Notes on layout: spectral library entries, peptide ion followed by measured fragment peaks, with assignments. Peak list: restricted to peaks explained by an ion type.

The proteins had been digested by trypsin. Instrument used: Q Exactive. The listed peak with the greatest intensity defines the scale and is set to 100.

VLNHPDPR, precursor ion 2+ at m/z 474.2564
110.072 22 imm(H)
158.092 3 y1-NH3
175.119 25 y1
185.165 6 a2
224.114 4 NH-CO internal
252.109 7 NH internal
255.145 5 y2-NH3
272.172 100 y2
350.146 7 HPD internal
436.268 11 a4
464.191 5 NHPD internal
464.264 7 b4
484.250 3 y4
659.316 3 b6-NH3
676.342 14 b6
735.352 4 y6
ID confidence: very likely

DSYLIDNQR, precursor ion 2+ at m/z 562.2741
136.076 100 imm(Y)
175.073 7 a2
175.119 17 y1
199.181 37 LI-CO internal
227.176 13 LI internal
348.119 22 b3-H2O
366.130 12 b3
417.222 23 y3
532.249 30 y4
645.332 54 y5
758.417 33 y6
921.484 6 y7
ID confidence: near certain